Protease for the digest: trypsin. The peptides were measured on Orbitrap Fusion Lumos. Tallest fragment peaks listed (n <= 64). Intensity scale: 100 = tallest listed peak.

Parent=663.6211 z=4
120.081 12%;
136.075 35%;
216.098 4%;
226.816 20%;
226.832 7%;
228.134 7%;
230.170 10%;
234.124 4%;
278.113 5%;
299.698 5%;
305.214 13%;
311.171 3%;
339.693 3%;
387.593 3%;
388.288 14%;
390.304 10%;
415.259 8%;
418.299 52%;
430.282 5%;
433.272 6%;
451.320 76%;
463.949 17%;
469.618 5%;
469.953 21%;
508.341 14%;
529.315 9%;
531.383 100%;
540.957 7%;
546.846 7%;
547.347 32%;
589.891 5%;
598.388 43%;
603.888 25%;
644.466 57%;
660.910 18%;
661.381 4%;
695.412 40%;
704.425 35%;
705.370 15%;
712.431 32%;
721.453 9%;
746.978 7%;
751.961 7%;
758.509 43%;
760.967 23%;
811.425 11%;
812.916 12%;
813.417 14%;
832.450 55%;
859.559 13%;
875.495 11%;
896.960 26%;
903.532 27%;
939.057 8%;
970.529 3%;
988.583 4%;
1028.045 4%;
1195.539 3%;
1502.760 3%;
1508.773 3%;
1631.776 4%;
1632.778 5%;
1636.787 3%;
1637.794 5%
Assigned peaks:
  451.32 y1+
  598.39 y2+
  299.70 y2++
  712.43 y3+
  875.50 y4+
  988.58 y5+
  705.37 y10++
  812.92 y12++
  896.96 y14++
  418.30 b1+
  531.38 b2+
  644.47 b3+
  758.51 b4+
  859.56 b5+
  390.30 a1+
  216.10 NT internal
  228.13 IN internal
  278.11 YN internal
  120.08 imm. F
  136.08 imm. Y
  305.21 tag ion
  813.42 y12++ isotope
Interpretation: (+304.21)-ILINTPASQGGIGDLYNFK(+304.21) plus a sodium ion in place of a proton (+21.982 Da), site not determined, 0.90
Precursor neutral mass: 2650.455 Da